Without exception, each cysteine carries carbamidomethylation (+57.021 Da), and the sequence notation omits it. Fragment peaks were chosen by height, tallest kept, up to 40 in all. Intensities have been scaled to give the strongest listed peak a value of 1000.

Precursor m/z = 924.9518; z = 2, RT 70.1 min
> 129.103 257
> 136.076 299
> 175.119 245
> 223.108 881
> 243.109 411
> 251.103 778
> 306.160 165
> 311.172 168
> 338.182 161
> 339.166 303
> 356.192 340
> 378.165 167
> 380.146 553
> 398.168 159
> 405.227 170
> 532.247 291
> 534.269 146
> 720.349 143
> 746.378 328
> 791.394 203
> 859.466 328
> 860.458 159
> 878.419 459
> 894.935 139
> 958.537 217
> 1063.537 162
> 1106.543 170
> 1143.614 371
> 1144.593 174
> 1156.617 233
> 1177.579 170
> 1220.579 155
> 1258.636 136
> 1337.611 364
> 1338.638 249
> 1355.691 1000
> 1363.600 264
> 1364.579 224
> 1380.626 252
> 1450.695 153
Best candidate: QNLLCNGK(carb)SAWEVMR
Estimated probability: 75%
Fragment assignments: [(878.419, "y7"), (243.109, "b2"), (356.192, "b3"), (339.166, "b3-NH3"), (1363.600, "y11-NH3"), (1380.626, "y11"), (175.119, "y1"), (791.394, "y6"), (405.227, "y3"), (1106.543, "y9"), (306.160, "y2"), (338.182, "b3-H2O"), (1220.579, "y10"), (534.269, "y4"), (720.349, "y5")]

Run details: The sample analysed here came from Dreissena polymorpha. The digest was prepared with trypsin. The peptides were measured on Q Exactive HF.